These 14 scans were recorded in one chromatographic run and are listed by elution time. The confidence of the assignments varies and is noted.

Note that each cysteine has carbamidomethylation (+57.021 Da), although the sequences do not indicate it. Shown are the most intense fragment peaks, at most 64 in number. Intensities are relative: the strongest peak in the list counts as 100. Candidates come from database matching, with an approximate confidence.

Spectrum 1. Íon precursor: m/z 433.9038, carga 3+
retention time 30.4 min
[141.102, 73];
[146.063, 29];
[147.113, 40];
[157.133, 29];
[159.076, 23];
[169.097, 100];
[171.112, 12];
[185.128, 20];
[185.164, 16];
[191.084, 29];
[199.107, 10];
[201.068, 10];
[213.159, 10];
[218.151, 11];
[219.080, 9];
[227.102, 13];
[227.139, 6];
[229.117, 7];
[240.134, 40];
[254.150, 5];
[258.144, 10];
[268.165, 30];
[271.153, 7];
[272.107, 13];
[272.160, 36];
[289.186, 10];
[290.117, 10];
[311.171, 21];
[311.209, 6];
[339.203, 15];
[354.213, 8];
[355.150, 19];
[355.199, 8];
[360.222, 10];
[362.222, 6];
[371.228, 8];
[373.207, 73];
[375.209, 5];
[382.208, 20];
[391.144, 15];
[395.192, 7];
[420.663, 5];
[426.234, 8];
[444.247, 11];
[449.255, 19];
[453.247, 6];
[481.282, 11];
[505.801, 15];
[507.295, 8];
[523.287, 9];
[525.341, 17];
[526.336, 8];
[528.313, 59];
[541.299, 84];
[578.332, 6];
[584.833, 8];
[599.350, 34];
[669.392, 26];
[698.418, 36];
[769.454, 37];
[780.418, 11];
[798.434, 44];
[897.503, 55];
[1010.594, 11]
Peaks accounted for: y5 (541.30) | y3 (373.21) | y8 (897.50) | y7 (798.43) | y1 (147.11) | internal SAI (272.16) | a2 (191.08) | y6 (669.39) | y8²⁺ (449.26) | y9²⁺ (505.80) | b3-H2O (272.11) | y4 (444.25) | y7-H2O (780.42) | y9 (1010.59) | y2-H2O (258.14) | b2-H2O (201.07) | b3 (290.12) | y5-H2O (523.29) | b2 (219.08) | y3-H2O (355.20) | y11²⁺ (584.83) | internal SAIV (371.23) | y4-H2O (426.23) | y5²⁺ (271.15) | internal PAPE (395.19) | internal SAI-H2O (254.15)
Leading candidate: MSAIVEKPAPEK
Chance of being right: 99%
Matched intensity: 42%
Cleavages seen: 10 of 11
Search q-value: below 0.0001
Order not shown by the fragments: P10-E11

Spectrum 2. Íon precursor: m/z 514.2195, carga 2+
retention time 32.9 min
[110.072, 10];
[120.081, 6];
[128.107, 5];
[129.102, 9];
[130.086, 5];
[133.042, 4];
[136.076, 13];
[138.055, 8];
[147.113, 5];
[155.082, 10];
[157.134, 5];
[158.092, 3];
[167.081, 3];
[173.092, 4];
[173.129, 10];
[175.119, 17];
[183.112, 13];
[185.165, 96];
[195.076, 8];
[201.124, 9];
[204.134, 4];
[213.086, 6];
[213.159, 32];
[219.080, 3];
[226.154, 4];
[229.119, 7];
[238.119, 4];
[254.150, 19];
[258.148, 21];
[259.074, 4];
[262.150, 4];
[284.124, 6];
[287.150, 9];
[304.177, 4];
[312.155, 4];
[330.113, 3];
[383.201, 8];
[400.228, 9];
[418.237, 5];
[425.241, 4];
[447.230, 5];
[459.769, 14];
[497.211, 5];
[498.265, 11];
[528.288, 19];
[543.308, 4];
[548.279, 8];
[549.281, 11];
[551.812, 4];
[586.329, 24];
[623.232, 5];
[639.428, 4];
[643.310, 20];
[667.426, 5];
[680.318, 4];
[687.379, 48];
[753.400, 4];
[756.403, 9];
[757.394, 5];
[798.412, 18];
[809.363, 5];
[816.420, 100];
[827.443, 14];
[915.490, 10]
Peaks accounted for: y1 (175.12) | imm. Y (136.08) | y4 (549.28) | b2-CH4SO (155.08) | b3-CH4SO (284.12) | y6 (809.36) | y5 (680.32) | b2 (219.08) | y1-NH3 (158.09) | b3-H2O (330.11)
Leading candidate: AM[+15.9949]EMPNYR
Chance of being right: 90%
Matched intensity: 10%
Cleavages seen: 4 of 7
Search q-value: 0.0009
Order not shown by the fragments: A1-M2, P5-Y7

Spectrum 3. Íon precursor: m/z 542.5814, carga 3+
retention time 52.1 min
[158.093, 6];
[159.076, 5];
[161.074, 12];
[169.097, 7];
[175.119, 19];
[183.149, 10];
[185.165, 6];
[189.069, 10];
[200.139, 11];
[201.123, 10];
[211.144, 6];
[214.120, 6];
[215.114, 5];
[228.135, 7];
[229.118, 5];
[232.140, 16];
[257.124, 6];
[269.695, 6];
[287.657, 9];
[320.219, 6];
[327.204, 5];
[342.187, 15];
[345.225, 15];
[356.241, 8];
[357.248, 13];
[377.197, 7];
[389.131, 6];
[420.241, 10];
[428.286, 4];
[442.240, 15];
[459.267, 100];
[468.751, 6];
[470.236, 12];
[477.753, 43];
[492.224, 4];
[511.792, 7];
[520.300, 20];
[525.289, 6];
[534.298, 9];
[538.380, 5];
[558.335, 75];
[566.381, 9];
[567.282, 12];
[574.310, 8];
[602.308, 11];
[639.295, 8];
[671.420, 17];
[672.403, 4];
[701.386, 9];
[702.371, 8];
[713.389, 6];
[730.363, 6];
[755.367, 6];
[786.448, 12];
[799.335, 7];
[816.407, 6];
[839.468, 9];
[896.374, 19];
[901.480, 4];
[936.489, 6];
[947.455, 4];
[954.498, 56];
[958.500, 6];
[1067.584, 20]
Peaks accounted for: y1 (175.12) | y7 (896.37) | b3 (342.19) | b5 (602.31) | y5 (639.30) | a5 (574.31) | a6 (702.37) | y3 (377.20) | y1-NH3 (158.09) | b6 (730.36) | y4 (492.22)
Leading candidate: GRQPYQPCFDAMR
Chance of being right: 90%
Matched intensity: 14%
Cleavages seen: 7 of 12
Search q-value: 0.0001
Order not shown by the fragments: G1-Q3, P4-Y5, P7-C8, A11-M12
Looks chimeric with: AKRPLTGDDLVNIGR, charge 3, m/z 542.31; its peaks: b2 (200.14) | y2 (232.14) | y3 (345.23) | b3 (356.24) | y4 (459.27) | y5 (558.34) | b5 (566.38) | y6 (671.42) | y7 (786.45) | b8 (839.47) | y8 (901.48) | b9 (954.50) | y9 (958.50) | b10 (1067.58)

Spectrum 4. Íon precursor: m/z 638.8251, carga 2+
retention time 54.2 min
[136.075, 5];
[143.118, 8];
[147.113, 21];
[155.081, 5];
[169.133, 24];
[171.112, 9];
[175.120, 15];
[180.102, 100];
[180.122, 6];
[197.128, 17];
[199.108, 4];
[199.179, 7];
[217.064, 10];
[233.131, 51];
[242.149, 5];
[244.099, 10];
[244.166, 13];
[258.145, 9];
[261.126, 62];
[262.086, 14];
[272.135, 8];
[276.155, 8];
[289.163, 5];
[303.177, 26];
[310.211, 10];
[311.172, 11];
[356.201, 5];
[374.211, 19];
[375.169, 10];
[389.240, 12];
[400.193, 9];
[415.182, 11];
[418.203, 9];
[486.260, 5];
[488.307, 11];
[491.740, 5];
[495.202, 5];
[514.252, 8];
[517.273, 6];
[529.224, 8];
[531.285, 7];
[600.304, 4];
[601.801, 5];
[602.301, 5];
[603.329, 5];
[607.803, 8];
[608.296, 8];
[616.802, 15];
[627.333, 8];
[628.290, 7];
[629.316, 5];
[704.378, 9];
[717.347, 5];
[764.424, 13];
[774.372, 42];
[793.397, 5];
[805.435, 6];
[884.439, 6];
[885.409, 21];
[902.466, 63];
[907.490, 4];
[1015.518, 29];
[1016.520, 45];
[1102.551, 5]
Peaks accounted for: y8 (902.47) | b2 (261.13) | a2 (233.13) | y9 (1016.52) | y1 (147.11) | b2-CH4SO (197.13) | y3 (389.24) | y4 (488.31) | internal PTTD (415.18) | b3-CH4SO (311.17) | b3 (375.17) | y6 (704.38) | y2-H2O (258.15) | internal PTTDV (514.25) | y2 (276.16) | internal PTTDVL (627.33) | y7 (805.44) | y5 (603.33)
Leading candidate: IM[+15.9949]NPTTDVLEK
Chance of being right: 99%
Matched intensity: 40%
Cleavages seen: 9 of 10
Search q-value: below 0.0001
Order not shown by the fragments: I1-M2

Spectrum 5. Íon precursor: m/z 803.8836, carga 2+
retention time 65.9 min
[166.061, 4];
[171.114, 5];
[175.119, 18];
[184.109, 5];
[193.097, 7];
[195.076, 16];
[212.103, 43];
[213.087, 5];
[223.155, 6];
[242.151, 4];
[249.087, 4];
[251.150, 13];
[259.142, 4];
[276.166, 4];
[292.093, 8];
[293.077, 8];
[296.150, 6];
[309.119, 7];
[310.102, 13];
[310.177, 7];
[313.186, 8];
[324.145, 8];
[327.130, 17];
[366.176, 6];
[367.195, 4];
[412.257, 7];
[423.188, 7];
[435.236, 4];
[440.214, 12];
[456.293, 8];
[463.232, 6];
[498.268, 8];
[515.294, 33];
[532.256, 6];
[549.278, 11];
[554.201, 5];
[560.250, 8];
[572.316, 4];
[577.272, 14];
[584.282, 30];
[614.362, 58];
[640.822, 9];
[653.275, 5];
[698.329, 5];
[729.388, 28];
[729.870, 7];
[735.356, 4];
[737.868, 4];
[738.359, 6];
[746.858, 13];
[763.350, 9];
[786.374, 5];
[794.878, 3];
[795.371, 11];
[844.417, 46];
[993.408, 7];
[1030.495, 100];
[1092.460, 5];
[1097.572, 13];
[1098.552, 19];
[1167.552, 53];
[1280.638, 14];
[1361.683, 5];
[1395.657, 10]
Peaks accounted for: y9 (1030.50) | y6 (614.36) | y10 (1167.55) | y8 (844.42) | b2 (212.10) | y5 (515.29) | y10²⁺ (584.28) | y7 (729.39) | y1 (175.12) | b3 (327.13) | b2-NH3 (195.08) | b5 (577.27) | y11 (1280.64) | b3-NH3 (310.10) | y13²⁺ (746.86) | internal LH (251.15) | b4 (440.21) | p-NH3²⁺ (795.37) | a5 (549.28) | y12 (1395.66) | b6 (763.35) | y11²⁺ (640.82) | y5-NH3 (498.27) | b5-NH3 (560.25) | internal HW (324.15) | b4-NH3 (423.19) | b3-H2O (309.12) | b8 (993.41) | internal PDLH (463.23) | internal HW-CO (296.15) | internal LH-CO (223.16) | internal DLH (366.18) | internal PD (213.09) | internal HWDD (554.20) | a2 (184.11) | y2 (276.17) | y2-NH3 (259.14) | a6 (735.36) | p-H2O²⁺ (794.88)
Leading candidate: NPDLHWDDVPAATR
Chance of being right: 99%
Matched intensity: 81%
Cleavages seen: 11 of 13
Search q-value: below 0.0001
Order not shown by the fragments: P10-A12

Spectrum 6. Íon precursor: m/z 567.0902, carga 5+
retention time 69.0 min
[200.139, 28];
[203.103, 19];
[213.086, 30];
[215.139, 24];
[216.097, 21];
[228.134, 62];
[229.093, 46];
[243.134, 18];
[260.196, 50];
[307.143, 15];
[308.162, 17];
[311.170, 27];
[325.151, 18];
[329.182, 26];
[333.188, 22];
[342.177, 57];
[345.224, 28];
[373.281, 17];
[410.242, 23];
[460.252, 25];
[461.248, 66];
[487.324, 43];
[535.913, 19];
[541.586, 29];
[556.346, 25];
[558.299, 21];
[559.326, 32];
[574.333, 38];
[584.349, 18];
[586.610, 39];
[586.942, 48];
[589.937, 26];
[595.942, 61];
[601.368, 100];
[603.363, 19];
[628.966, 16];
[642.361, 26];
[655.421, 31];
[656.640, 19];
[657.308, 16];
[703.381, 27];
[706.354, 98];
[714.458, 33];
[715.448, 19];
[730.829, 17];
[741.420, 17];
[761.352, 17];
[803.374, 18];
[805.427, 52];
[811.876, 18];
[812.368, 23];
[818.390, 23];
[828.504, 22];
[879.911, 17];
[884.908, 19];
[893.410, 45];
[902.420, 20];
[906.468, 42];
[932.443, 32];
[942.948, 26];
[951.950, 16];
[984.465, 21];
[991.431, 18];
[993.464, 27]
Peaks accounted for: y5 (601.37) | internal NLN (342.18) | y2 (260.20) | b14-H2O²⁺ (893.41) | y4 (487.32) | y6 (714.46) | b2-H2O (213.09) | internal TNL-H2O (311.17) | b16-H2O²⁺ (993.46) | b15-H2O²⁺ (942.95) | internal TNL (329.18) | b13-NH3²⁺ (812.37) | y7 (828.50) | b14²⁺ (902.42) | a2 (203.10) | y5-NH3 (584.35) | b8-H2O (991.43) | b13-H2O²⁺ (811.88) | b12-H2O²⁺ (761.35) | y3 (373.28) | b15²⁺ (951.95)
Leading candidate: ETLEFHHDKHHQTYVTNLNNLIK
Chance of being right: 90%
Matched intensity: 34%
Cleavages seen: 8 of 22
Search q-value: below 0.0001
Order not shown by the fragments: E1-Y14, I22-K23

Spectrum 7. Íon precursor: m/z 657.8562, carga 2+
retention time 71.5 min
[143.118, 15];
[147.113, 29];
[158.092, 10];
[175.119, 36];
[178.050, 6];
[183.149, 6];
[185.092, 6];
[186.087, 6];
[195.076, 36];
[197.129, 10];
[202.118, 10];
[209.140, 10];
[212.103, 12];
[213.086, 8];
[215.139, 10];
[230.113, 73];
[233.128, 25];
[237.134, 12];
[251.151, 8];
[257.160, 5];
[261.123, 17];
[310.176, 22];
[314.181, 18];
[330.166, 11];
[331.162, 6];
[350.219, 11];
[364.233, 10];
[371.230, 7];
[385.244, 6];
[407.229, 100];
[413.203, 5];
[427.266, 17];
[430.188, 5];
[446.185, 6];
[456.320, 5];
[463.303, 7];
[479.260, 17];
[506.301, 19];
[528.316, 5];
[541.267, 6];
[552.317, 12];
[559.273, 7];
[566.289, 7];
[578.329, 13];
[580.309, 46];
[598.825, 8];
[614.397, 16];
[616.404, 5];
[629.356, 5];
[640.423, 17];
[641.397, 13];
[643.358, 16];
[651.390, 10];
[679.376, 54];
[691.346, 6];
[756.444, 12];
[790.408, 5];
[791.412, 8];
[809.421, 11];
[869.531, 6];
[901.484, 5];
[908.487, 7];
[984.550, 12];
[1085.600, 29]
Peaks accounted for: y3 (407.23) | internal AGT (230.11) | y1 (147.11) | y2 (310.18) | y4 (506.30) | y5 (643.36) | internal AGT-H2O (212.10) | internal TDL (330.17) | b8 (809.42) | b8-H2O (791.41) | b9 (908.49)
Leading candidate: LAGTDLTHVPYK
Chance of being right: 80%
Alternatives: LAGTDTLHVPYK (5%)
Two adjacent residues could be the other way round.

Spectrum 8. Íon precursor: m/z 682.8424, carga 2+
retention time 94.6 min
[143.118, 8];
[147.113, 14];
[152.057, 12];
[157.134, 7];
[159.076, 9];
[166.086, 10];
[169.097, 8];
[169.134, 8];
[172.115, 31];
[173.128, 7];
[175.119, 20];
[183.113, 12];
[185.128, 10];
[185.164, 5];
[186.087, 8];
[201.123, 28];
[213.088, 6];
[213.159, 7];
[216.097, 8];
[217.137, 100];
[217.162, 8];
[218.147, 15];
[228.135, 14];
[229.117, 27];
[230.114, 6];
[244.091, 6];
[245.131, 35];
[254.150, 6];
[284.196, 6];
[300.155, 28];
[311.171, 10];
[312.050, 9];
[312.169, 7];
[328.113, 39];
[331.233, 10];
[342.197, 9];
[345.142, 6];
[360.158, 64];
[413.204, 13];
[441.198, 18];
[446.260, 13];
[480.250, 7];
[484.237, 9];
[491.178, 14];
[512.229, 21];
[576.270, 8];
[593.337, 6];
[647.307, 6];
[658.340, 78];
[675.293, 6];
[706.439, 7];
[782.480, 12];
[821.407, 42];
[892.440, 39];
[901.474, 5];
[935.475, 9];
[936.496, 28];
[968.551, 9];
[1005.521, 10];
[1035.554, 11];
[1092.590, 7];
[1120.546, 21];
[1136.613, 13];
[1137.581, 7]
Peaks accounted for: a2 (217.14) | y6 (658.34) | b3 (360.16) | y7 (821.41) | internal PDD (328.11) | y8 (892.44) | b2 (245.13) | internal DLA (300.16) | y2-NH3 (201.12) | internal LD (229.12) | y10 (1120.55) | internal PDDI (441.20) | y2 (218.15) | y1 (147.11) | internal YPDD (491.18) | y4 (446.26) | internal LA (185.13) | y9 (1005.52) | y3 (331.23) | internal LA-CO (157.13) | internal PD (213.09)
Leading candidate: MLDLAYPDDIAK
Chance of being right: 99%
Matched intensity: 59%
Cleavages seen: 9 of 11
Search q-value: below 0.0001
Order not shown by the fragments: M1-L2, P7-D8

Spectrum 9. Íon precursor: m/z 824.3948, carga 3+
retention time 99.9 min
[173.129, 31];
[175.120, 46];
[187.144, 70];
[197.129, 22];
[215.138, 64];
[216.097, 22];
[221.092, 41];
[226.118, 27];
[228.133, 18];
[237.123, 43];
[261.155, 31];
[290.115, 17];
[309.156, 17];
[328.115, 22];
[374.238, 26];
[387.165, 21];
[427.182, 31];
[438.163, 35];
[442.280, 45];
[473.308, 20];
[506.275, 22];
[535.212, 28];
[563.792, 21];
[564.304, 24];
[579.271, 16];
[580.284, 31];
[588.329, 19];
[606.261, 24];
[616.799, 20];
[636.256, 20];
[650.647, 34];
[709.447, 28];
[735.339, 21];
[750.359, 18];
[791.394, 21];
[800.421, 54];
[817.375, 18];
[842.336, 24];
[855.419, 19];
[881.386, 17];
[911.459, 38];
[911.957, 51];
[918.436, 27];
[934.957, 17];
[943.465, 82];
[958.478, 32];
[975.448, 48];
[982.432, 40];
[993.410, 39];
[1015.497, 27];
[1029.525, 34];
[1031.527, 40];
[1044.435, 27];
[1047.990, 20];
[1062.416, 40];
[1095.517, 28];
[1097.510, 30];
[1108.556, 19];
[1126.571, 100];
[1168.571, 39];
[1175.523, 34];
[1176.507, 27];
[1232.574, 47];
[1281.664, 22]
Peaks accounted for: y17-CH4SO²⁺ (943.47) | a2 (187.14) | b2 (215.14) | y17²⁺ (975.45) | y10 (1232.57) | y1 (175.12) | y4-CH4SO (442.28) | y8 (982.43) | y10-CH4SO (1168.57) | y9 (1095.52) | y16-NH3²⁺ (918.44) | y11-CH4SO (1281.66) | b2-H2O (197.13) | y4 (506.28) | y10²⁺ (616.80) | y6 (750.36) | y7 (881.39)
Leading candidate: LTYGSPGTM[+15.9949]TTLHLTMEDLAM[+15.9949]R
Chance of being right: 80%
Alternatives: LTYGSPGTM[+15.9949]TTLHLTM[+15.9949]EDLAMR (10%)
These differ only in where the modification sits.

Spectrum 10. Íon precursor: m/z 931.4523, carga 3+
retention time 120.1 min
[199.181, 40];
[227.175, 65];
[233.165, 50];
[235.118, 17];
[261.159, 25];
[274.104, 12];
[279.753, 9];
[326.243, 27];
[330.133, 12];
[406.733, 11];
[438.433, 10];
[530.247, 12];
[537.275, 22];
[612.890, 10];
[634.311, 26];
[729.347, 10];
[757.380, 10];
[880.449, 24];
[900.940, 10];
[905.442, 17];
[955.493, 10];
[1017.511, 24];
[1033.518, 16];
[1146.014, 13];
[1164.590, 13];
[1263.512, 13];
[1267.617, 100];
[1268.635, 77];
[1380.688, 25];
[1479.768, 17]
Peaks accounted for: b2 (227.18) | a2 (199.18) | b3 (326.24) | y8 (880.45) | y9 (1017.51) | y5 (537.28)
Leading candidate: LLVLGDM[+15.9949]GEVGDQGPMFHTEIGAYAR
Chance of being right: 40%
Alternatives: LLVLGDMGEVGDQGPM[+15.9949]FHTEIGAYAR (20%)
These differ only in where the modification sits.

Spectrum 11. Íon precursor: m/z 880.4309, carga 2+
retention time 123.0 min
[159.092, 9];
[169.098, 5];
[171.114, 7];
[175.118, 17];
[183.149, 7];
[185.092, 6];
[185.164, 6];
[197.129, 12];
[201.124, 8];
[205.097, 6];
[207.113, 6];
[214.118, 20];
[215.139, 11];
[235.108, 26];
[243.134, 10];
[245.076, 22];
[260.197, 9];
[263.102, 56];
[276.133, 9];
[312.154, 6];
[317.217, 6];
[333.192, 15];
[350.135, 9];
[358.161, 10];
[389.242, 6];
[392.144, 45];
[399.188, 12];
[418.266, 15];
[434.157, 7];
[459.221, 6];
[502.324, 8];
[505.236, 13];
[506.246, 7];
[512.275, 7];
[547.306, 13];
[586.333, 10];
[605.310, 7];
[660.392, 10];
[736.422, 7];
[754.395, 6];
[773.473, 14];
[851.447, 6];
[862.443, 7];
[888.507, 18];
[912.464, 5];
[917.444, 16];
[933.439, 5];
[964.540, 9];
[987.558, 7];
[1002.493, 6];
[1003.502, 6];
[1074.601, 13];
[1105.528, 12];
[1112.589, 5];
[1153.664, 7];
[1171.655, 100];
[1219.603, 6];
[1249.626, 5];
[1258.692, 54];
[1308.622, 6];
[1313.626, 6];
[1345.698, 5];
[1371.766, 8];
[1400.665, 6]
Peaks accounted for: b3 (214.12) | y8 (964.54) | y2 (260.20) | y4 (502.32) | y6 (736.42) | y7 (851.45) | y3 (389.24)
Leading candidate: GGVFSNSM[+15.9949]LDAYIELK
Chance of being right: 90%
Matched intensity: 8%
Cleavages seen: 7 of 15
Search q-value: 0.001
Order not shown by the fragments: G1-V3, F4-M8, A11-Y12, L15-K16

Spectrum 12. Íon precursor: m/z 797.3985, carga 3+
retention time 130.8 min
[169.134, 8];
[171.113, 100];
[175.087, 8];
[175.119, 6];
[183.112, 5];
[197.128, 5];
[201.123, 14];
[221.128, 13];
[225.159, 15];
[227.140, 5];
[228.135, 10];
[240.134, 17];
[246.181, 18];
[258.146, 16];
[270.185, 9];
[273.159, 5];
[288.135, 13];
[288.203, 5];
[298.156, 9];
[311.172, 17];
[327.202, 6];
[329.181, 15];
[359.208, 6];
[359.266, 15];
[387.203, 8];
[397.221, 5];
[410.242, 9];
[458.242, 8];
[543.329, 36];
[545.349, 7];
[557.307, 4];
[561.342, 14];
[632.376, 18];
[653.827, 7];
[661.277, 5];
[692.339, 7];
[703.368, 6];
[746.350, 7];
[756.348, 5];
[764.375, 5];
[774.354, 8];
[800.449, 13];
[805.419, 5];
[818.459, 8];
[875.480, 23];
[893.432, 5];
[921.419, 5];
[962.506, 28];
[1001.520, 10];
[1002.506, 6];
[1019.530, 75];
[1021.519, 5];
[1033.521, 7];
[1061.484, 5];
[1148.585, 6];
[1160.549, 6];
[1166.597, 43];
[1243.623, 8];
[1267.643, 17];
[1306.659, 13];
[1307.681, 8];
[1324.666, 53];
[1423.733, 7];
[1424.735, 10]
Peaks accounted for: y12-H2O (1324.67) | a2 (201.12) | y11 (1243.62) | y6 (692.34) | y1 (175.12) | y9-H2O (1021.52) | y7 (805.42) | b9-H2O (893.43)
Leading candidate: DIPVEQAASHVFGYAIGLDMTR
Chance of being right: 60%

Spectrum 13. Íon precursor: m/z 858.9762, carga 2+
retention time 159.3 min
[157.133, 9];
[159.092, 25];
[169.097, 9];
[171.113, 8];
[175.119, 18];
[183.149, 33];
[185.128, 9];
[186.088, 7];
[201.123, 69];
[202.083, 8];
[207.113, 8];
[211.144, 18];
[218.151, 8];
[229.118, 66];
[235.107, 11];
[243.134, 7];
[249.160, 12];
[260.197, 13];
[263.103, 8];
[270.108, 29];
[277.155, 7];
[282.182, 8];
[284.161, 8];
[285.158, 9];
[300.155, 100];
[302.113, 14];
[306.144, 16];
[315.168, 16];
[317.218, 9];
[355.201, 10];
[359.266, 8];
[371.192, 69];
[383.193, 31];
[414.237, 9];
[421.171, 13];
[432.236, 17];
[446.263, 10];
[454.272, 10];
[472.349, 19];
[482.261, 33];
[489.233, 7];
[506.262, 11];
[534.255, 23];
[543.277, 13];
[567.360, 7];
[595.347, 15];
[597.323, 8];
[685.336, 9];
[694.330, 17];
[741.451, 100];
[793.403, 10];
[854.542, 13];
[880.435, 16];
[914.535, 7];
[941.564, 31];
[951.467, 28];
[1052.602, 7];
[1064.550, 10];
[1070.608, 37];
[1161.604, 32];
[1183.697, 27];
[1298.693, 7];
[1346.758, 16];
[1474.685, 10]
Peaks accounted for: b3 (300.16) | y7 (741.45) | a2 (201.12) | b4 (371.19) | b2 (229.12) | y10 (1070.61) | internal PGDLV (482.26) | internal LP-CO (183.15) | y9 (941.56) | internal LPGD (383.19) | internal PGD (270.11) | y11 (1183.70) | b5 (534.26) | y4 (472.35) | internal LP (211.14) | internal AAY (306.14) | y12 (1346.76) | internal PGDLVL (595.35) | y2 (260.20) | y8 (854.54) | internal YI-CO (249.16) | internal AY (235.11) | a5 (506.26) | internal IA (185.13) | internal IA-CO (157.13) | y3 (359.27) | internal AY-CO (207.11) | internal YI (277.16) | y10-H2O (1052.60) | internal IE (243.13)
Leading candidate: DIAAYIESLPGDLVLK
Chance of being right: 99%
Matched intensity: 68%
Cleavages seen: 11 of 15
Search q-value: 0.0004
Order not shown by the fragments: D1-I2, P10-D12, L15-K16

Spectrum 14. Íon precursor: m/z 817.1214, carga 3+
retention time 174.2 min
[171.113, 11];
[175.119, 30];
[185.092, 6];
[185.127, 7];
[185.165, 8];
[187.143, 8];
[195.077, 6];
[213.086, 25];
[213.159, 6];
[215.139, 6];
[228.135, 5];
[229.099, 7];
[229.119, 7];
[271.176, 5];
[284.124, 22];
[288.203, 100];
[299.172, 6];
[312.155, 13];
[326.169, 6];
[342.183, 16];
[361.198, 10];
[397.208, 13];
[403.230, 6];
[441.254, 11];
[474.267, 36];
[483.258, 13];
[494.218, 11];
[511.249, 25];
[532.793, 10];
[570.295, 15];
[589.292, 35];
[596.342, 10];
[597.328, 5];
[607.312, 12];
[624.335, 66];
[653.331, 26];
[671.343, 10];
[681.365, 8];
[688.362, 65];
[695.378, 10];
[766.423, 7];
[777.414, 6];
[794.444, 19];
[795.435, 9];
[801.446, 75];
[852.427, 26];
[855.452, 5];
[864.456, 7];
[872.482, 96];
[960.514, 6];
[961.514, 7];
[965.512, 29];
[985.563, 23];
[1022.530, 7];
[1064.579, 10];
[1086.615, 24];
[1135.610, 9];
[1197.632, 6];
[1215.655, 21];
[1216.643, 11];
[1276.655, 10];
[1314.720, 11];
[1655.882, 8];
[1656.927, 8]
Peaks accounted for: y2 (288.20) | y8 (872.48) | y7 (801.45) | internal PDALNI (624.34) | y6 (688.36) | y4 (474.27) | y5 (589.29) | y1 (175.12) | internal PDALN (511.25) | internal PD (213.09) | y10 (1086.62) | y9 (985.56) | internal PDA (284.12) | y11 (1215.66) | b8 (794.44) | internal IPM (342.18) | internal PMLVE (570.30) | internal VPD (312.16) | internal PDAL (397.21) | b2 (171.11) | internal PMLV (441.25) | y12 (1314.72) | internal PMLVET (671.34) | b11 (1135.61) | internal LV-CO (185.17) | internal TL-CO (187.14) | internal AL (185.13) | internal VE (229.12) | internal PM (229.10) | b10 (1022.53) | b8-NH3 (777.41) | internal TL (215.14) | internal LV (213.16) | internal ALN (299.17) | internal PD-CO (185.09) | y3 (403.23) | internal LN (228.14) | y8-NH3 (855.45) | y2-NH3 (271.18)
Leading candidate: AVPDALNIPMLVETLAIVDADLR
Chance of being right: 99%
Matched intensity: 76%
Cleavages seen: 15 of 22
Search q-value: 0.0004
Order not shown by the fragments: A1-V2, P3-I8, P9-M10

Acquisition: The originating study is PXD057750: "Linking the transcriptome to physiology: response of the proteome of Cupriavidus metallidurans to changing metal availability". Organism: Cupriavidus metallidurans CH34. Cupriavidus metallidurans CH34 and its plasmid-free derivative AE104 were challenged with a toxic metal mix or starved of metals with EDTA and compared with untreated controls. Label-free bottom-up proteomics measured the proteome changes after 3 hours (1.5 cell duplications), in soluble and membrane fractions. Recorded for this sample: medium: Tris-buffered mineral salt medium with sodium gluconate. The digesting enzyme was trypsin. The measurements used Orbitrap Exploris 480 as the mass spectrometer and HCD for fragmentation.